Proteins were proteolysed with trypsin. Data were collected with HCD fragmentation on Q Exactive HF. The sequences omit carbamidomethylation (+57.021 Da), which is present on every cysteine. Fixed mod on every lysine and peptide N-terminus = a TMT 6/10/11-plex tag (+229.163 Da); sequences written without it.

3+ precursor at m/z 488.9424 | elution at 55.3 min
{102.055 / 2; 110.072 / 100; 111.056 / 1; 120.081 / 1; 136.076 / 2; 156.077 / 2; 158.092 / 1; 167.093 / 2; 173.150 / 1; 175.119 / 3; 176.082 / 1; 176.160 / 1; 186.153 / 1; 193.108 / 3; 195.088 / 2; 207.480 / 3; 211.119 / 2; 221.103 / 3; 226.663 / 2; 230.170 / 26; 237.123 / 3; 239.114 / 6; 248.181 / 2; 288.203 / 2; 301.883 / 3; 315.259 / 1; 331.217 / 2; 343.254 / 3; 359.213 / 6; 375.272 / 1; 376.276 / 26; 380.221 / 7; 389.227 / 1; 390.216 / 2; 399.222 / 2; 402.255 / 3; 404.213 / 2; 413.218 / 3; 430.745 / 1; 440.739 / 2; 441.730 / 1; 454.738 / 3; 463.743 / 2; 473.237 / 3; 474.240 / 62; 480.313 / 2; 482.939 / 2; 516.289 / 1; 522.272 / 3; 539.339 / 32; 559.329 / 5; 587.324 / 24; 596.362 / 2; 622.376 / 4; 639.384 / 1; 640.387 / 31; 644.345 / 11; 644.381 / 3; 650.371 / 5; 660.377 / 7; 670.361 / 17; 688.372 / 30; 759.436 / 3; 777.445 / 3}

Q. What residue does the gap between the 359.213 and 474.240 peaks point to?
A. Spacing 115.027 -> aspartate (D), residue mass 115.027.

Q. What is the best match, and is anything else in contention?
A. EDITHTYK
Assignment confidence: very high, 99%

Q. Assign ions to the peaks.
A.
- imm. E, 102.055
- imm. H, 110.072
- imm. Y, 136.076
- TH-CO internal, 211.119
- TH-H2O internal, 221.103
- intact tag, 230.170
- TH internal, 239.114
- a1, 331.217
- b1, 359.213
- y1, 376.276
- y4-H2O 2+, 380.221
- y4 2+, 389.227
- b5-H2O 2+, 404.213
- b5 2+, 413.218
- y5-H2O 2+, 430.745
- b6-H2O 2+, 454.738
- b6 2+, 463.743
- b2, 474.240
- prec-H2O 3+, 482.939
- y2, 539.339
- a3, 559.329
- b3, 587.324
- y3-H2O, 622.376
- y3, 640.387
- a4, 660.377
- b4-H2O, 670.361
- b4, 688.372
- y4-H2O, 759.436
- y4, 777.445

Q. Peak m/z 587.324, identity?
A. m/z 587.324 represents b3, namely the first 3 residues (EDI), charge 1+.

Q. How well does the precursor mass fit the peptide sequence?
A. Compared with the calculated m/z (488.9415), the error amounts to +1.9 ppm.

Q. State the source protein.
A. Protein-glutamine gamma-glutamyltransferase 2 (Tgm2, P21981), residues 437 to 444.